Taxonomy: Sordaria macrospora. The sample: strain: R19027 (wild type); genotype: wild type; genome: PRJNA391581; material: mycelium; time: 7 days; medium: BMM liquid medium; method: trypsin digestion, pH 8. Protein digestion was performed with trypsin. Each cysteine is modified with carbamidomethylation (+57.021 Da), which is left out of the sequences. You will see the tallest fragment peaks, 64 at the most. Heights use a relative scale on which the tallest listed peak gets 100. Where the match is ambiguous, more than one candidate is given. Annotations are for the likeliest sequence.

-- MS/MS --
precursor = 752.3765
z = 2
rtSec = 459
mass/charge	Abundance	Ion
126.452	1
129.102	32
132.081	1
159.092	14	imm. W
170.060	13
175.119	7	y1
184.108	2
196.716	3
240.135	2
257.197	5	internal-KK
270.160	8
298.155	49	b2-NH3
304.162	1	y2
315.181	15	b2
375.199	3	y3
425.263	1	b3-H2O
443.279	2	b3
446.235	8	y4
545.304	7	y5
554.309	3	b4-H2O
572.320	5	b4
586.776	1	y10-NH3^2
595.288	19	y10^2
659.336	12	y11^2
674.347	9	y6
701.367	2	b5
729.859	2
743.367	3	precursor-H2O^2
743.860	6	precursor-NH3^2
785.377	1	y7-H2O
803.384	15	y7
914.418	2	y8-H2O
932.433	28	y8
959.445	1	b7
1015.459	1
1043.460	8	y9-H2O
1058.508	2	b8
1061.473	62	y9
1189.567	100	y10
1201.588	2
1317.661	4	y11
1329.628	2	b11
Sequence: WKKEEEEVAAER [99%]
PTMs: none; Calculated mass: 1502.7365 Da; Precursor error: +1.3 ppm; From protein: Structural maintenance of chromosomes protein (SMACR_01999, A0A8S8ZS30); Taxon: Sordaria macrospora; Measured neutral mass: 1502.738 Da; Order taken from the database: none